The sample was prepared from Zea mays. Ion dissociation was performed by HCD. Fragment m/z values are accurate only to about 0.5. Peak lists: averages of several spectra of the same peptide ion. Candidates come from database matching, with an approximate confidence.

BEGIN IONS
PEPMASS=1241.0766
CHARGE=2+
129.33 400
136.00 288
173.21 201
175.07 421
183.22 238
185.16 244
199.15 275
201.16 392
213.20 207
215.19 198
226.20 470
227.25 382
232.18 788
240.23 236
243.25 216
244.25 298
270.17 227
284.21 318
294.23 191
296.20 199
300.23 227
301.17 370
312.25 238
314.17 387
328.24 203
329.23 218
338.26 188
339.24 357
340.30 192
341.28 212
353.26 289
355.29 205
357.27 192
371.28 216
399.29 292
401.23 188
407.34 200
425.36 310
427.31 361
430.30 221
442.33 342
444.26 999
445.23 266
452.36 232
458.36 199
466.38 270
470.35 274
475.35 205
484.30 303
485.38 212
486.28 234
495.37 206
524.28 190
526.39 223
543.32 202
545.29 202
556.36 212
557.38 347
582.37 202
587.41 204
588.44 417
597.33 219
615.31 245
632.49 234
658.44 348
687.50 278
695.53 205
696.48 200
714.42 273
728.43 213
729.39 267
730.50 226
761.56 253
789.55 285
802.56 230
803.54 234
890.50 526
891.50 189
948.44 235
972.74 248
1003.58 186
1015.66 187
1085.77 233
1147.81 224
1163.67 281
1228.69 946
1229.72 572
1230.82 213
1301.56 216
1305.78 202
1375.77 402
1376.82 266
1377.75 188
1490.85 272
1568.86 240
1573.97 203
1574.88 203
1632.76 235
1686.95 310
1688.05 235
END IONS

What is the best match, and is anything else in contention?
GNEMAEVLM[+15.9949]DFPQLTMTLPDGR [highly likely]

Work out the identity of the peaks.
- y1+, 175.07
- y2+, 232.18
- y4+, 444.26
- y5+, 557.38
- y6+, 658.44
- y7+, 789.55
- y8+, 890.50
- y9+, 1003.58
- y11+, 1228.69
- y12+, 1375.77
- y13+, 1490.85
- b3+, 301.17
- y2-NH3+, 215.19
- y3-H2O+, 329.23
- b3-NH3+, 284.21
- b5-NH3+, 486.28
- b6-NH3+, 615.31
- b7-NH3+, 714.42
- y4+ isotope, 445.23
- y8+ isotope, 891.50
- y11+ isotope, 1229.72
- y12+ isotope, 1376.82

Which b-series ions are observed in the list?
b3.

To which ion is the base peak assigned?
The m/z 444.26 peak is y4+, meaning the last 4 residues (PDGR), charge 1+.

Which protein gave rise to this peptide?
V-type proton ATPase catalytic subunit A (P49087), residues 221 to 242.